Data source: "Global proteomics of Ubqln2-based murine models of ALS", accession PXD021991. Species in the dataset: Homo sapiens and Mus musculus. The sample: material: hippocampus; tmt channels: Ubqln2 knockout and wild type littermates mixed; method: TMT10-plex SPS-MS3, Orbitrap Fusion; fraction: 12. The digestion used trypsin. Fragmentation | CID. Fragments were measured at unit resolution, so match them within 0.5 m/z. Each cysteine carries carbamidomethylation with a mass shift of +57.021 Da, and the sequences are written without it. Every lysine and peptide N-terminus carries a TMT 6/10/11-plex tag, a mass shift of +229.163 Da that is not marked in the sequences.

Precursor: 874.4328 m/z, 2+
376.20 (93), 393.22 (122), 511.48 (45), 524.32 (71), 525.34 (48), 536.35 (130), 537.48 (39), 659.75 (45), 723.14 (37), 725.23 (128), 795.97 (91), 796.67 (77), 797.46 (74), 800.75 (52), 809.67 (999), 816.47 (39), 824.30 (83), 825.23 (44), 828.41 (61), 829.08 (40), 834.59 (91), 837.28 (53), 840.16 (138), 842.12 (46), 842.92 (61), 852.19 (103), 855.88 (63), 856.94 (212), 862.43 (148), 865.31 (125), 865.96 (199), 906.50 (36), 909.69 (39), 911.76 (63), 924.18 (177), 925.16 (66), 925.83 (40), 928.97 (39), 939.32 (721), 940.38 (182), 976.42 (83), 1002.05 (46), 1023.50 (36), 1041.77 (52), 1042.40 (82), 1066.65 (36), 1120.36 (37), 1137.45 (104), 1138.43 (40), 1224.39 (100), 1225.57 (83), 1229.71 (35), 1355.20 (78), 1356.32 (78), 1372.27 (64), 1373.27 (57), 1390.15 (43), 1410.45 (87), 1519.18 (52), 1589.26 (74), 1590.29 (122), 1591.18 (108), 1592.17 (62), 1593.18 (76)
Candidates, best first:
#1 YMSNVDSWCK (99%)
Mods: only the fixed ones
Elemental formula: C71[13C]8H120N16[15N]2O22S2
Error: +2.0 ppm
Precursor neutral mass: 1746.851 Da
Order taken from the database: S7-W8
Annotation: y1 376.20 | b1 393.22 | b2 524.32 | y2 536.35 | y2 isotope 537.48 | b4 725.23 | y4 809.67 | b5 824.30 | b5 isotope 825.23 | precursor-18^2 865.31 | y5 924.18 | y5 isotope 925.16 | b6 939.32 | b6 isotope 940.38 | y6 1023.50 | y7-17 1120.36 | y7 1137.45 | y7 isotope 1138.43 | y8 1224.39 | y8 isotope 1225.57